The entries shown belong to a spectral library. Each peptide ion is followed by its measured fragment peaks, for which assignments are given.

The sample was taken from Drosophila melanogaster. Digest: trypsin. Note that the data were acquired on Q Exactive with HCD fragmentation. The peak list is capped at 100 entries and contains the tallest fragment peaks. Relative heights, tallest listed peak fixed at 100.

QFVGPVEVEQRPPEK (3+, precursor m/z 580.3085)
101.071	82	a1
102.055	35	E immonium
110.071	48	?
120.081	100	F immonium
127.087	23	?
128.071	10	?
129.066	21	?
129.102	53	y1-H2O
130.050	12	?
130.086	29	y1-NH3
136.076	69	?
143.081	32	?
143.118	11	?
147.076	13	?
147.113	40	y1
155.082	34	?
158.092	11	?
159.091	11	?
159.113	15	?
165.102	25	?
167.081	15	?
169.133	27	?
173.128	15	?
175.119	57	?
183.113	9	?
183.149	9	?
193.097	14	?
195.076	20	?
197.128	19	?
199.180	31	?
201.123	25	?
213.087	26	?
215.139	10	?
219.149	16	?
226.155	15	?
227.176	14	?
229.117	11	?
230.129	26	?
231.096	13	?
231.115	49	?
235.143	13	?
236.078	11	?
240.098	16	?
241.082	54	?
248.085	22	?
248.139	34	a2
249.160	36	?
253.118	12	?
254.148	12	int VGP
258.123	15	b2-H2O
259.108	9	b2-NH3
263.139	11	?
276.080	12	?
276.133	10	b2
277.155	22	?
322.188	16	?
326.171	10	int PVE
358.175	11	b3-NH3
368.152	12	?
369.140	46	?
383.190	9	int GPVE
410.251	45	?
414.212	27	b4-H2O
421.229	23	?
423.237	18	?
436.903	9	?
441.709	19	?
470.266	21	y4
489.274	11	?
510.267	45	?
574.640	11	precursor-NH3+++
610.336	14	b6-H2O
625.294	100	?
626.287	42	?
627.302	16	?
654.356	12	y11++
654.851	13	y11++ iso1
682.861	30	y12++
687.332	20	?
716.409	23	?
717.403	12	?
739.383	18	b7-H2O
754.432	24	y6
772.362	73	?
774.385	21	?
786.398	28	?
799.368	10	?
845.448	10	?
883.462	43	y7
885.470	25	?
898.436	9	?
900.430	22	?
932.492	15	?
933.479	10	?
959.527	12	?
982.531	33	y8
984.517	9	?
1111.568	23	y9
1117.593	9	?
1118.586	9	?
Chance of being right: 99%

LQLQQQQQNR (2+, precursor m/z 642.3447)
101.071	21	Q immonium
102.055	11	?
110.071	56	?
115.050	8	?
115.087	9	?
120.082	40	?
120.089	11	?
120.105	6	?
120.133	11	?
120.141	7	?
123.489	5	?
126.055	7	?
127.039	16	?
128.070	14	?
129.055	5	?
129.066	10	?
129.102	53	?
130.086	16	?
131.118	38	?
136.076	27	?
138.055	10	?
143.082	17	?
145.050	9	?
145.060	9	?
147.113	33	?
155.081	6	?
159.065	7	?
171.076	9	?
175.119	31	y1
181.097	5	?
187.144	9	?
207.113	10	?
214.154	9	a2
216.098	9	?
225.123	28	b2-NH3
239.113	6	?
240.097	13	?
242.150	100	b2
244.164	7	?
253.115	7	?
257.124	11	?
263.074	5	?
276.165	7	?
289.161	10	y2
316.694	6	?
316.864	9	?
339.170	5	?
341.218	7	?
355.234	7	b3
360.135	7	?
361.159	6	?
363.094	7	?
364.097	9	?
368.156	6	?
385.185	6	int QQQ
417.219	17	y3
435.102	5	?
456.230	6	?
480.257	11	?
480.330	14	?
480.429	10	?
480.553	7	?
481.245	8	?
486.739	9	?
521.773	7	y8++
532.233	7	?
535.267	6	?
545.278	23	y4
567.232	7	?
576.798	18	?
593.272	11	?
593.776	12	?
656.316	8	y5-NH3
673.333	22	y5
784.367	16	y6-NH3
801.392	50	y6
900.419	6	?
912.429	11	y7-NH3
929.456	47	y7
941.420	7	?
966.372	7	?
1025.493	8	?
1042.536	73	y8
1153.568	8	y9-NH3
1154.521	7	?
1185.951	6	?
Chance of being right: 99%

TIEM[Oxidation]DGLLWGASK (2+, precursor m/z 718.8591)
101.071	9	int GA-CO
102.055	6	E immonium
110.072	14	?
120.081	15	?
129.066	2	int GA
129.102	11	y1-H2O
130.065	5	?
130.086	5	y1-NH3
132.081	2	?
136.076	13	?
142.122	3	?
143.118	4	int GL-CO
147.113	10	y1
155.081	5	?
157.061	3	?
159.092	20	W immonium
159.112	12	?
167.081	4	?
169.133	2	?
170.060	3	?
171.113	2	int GL
172.072	2	?
173.128	3	?
174.055	2	?
175.087	3	?
182.082	4	?
183.149	2	?
185.056	2	?
185.092	2	?
187.108	5	?
187.144	100	a2
193.097	2	?
195.076	5	?
196.061	3	?
201.066	6	?
201.124	4	?
202.082	6	?
204.134	3	?
213.086	4	?
215.139	22	b2
216.100	4	int GAS
216.134	4	y2-H2O
217.082	3	?
221.129	3	?
234.145	15	y2
235.144	3	?
239.103	2	?
243.134	2	int IE
253.118	3	?
259.074	9	int EM[Oxidation]-H2O
268.140	5	?
277.085	4	int EM[Oxidation]
284.125	10	?
285.167	3	?
286.154	3	?
305.183	5	y3
314.150	2	?
344.186	5	b3
355.198	4	?
362.204	31	y4
367.123	3	?
371.134	2	?
374.101	6	?
374.240	4	?
377.201	3	?
383.192	6	?
431.123	16	?
468.284	3	?
489.264	3	?
496.271	2	?
498.209	3	?
516.211	5	?
530.270	3	y5-H2O
544.206	7	?
548.283	31	y5
613.335	3	?
624.318	2	?
651.318	2	?
657.296	3	?
661.367	18	y6
674.344	6	?
675.302	2	?
709.407	2	?
737.405	2	?
773.419	3	?
774.455	3	y7
831.473	12	y8
838.452	5	?
866.448	7	?
943.522	7	?
946.499	13	y9
1029.537	6	y10-CH4SO
1056.611	5	?
1093.536	5	y10
1140.576	4	?
1141.558	2	?
1158.580	12	y11-CH4SO
1204.569	3	y11-H2O
1205.557	2	y11-NH3
1222.573	9	y11
Chance of being right: 99%

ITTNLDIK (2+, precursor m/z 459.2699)
102.055	8	?
110.071	21	?
112.087	11	?
113.071	9	?
115.087	12	?
116.071	7	?
120.081	34	?
125.107	9	?
129.102	55	y1-H2O
130.086	35	y1-NH3
136.076	15	?
140.082	10	?
142.123	53	?
143.081	19	?
143.117	7	?
147.113	61	y1
149.045	6	?
152.107	12	?
158.092	12	?
167.055	24	?
169.134	17	?
171.076	7	?
171.112	8	?
173.128	16	?
175.119	44	?
185.091	7	?
185.128	7	?
185.165	16	?
187.144	100	a2
188.103	10	?
197.128	19	b2-H2O
198.087	10	?
199.180	7	?
200.139	10	?
201.124	15	?
203.103	12	?
211.143	6	?
213.159	6	?
215.139	40	b2
216.098	43	?
225.043	21	?
228.134	19	?
229.118	8	?
234.145	10	?
239.095	29	?
242.185	12	y2-H2O
243.134	6	?
253.165	39	?
255.145	34	?
260.197	93	y2
270.192	12	?
272.172	11	?
299.062	23	?
317.144	7	int TTN
322.187	10	?
327.129	6	?
329.181	12	int TNL
343.161	23	int NLD
375.224	30	y3
384.715	14	?
393.716	7	?
394.212	9	y7-NH3++
402.228	11	?
414.213	6	?
419.240	25	?
426.198	9	?
427.185	9	?
444.209	52	int TNLD
450.259	10	precursor-H2O++
470.308	7	?
473.288	12	?
488.309	21	y4
498.302	37	?
509.234	25	?
527.248	8	?
545.256	31	?
548.282	17	?
557.292	9	?
585.326	8	y5-NH3
586.364	8	?
587.368	18	?
602.353	24	y5
603.344	8	?
617.373	12	?
622.318	8	?
645.370	30	?
647.350	44	?
658.340	6	b6
673.403	10	?
700.452	15	?
703.398	83	y6
707.346	10	?
742.418	7	?
751.393	7	?
760.436	13	?
768.425	14	?
786.427	18	y7-H2O
802.436	8	?
803.435	8	?
804.445	91	y7
Chance of being right: 99%